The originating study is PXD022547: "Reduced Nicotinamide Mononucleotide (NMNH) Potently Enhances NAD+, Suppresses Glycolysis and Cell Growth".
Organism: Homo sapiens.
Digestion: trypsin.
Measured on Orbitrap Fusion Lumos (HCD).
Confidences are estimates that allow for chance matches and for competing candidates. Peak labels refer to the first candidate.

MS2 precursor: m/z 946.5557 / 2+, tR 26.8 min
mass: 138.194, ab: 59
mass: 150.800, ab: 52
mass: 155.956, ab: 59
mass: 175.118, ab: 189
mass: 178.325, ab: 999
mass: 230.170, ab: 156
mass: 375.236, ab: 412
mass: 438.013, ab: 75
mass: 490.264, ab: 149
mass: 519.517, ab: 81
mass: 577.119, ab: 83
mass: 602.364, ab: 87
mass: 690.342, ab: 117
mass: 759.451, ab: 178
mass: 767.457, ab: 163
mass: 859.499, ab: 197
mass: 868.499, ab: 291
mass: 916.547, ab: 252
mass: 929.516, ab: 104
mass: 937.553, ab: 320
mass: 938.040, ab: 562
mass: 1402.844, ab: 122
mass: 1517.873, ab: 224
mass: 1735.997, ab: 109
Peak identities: prec-NH3++ (938.040), y3 (375.236), prec-H2O++ (937.553), b7 (1517.873), b9++ (859.499), y1 (175.118), b7++ (759.451), y9++ (767.457), cleaved tag (230.170), y4 (490.264), b6 (1402.844), y6 (690.342)
Peptide call: [TMT6plex]-EK[TMT6plex]K[TMT6plex]EAEDSLR
Posterior probability: 98%
PTMs: a TMT 6/10/11-plex tag on the N-terminus, a TMT 6/10/11-plex tag on K2 and a TMT 6/10/11-plex tag on K3 | Molecular formula: C73[13C]12H145N18[15N]3O26 | Calculated monoisotopic mass: 1891.0983 Da | Precursor mass error: -0.8 ppm | Bonds covered: 5 of 9 | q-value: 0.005 | Protein's organism: Homo sapiens | Measured neutral mass: 1891.097 Da | Stretches of unproven order: K2-E4, A5-E6, S8-L9